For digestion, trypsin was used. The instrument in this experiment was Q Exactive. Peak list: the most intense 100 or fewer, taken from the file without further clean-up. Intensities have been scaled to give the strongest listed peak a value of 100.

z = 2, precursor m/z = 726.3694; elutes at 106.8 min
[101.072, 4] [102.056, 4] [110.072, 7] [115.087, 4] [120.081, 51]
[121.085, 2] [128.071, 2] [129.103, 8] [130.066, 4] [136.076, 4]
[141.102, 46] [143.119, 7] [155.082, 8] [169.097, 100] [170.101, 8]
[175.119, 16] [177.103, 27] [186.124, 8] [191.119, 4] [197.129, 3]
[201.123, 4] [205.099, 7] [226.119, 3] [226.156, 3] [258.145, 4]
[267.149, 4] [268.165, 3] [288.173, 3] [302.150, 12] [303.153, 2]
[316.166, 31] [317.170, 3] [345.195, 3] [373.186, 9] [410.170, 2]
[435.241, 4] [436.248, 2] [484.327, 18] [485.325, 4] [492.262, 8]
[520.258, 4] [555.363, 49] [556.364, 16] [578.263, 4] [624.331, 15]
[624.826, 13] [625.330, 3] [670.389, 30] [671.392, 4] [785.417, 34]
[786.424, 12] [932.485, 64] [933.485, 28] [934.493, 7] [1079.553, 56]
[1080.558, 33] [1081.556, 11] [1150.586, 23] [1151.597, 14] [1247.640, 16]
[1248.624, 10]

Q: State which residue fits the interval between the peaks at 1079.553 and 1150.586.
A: The difference is 71.033, which corresponds to alanine (A), residue mass 71.037.

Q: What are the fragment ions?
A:
169.097,internal PA
932.485,y8
1079.553,y9
120.081,F immonium
555.363,y5
141.102,internal PA-CO
785.417,y7
1080.558,y9 M+1
316.166,internal FPA
670.389,y6
933.485,y8 M+1
177.103,a2
1150.586,y10
484.327,y4
1247.640,y11
556.364,y5 M+1
175.119,y1
624.331,y11++
1151.597,y10 M+1
302.150,b3
786.424,y7 M+1
1081.556,y9 M+2
373.186,b4
170.101,internal PA M+1
492.262,a5
934.493,y8 M+2
205.099,b2
485.325,y4 M+1
578.263,internal PAFFD
671.392,y6 M+1
520.258,b5
345.195,a4
317.170,internal FPA M+1
268.165,internal APV
197.129,internal PV
121.085,F immonium M+1
303.153,b3 M+1
410.170,internal FFD

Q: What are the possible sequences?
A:
  GFPAFFDDAPVIR - almost certain

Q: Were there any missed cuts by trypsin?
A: There are none.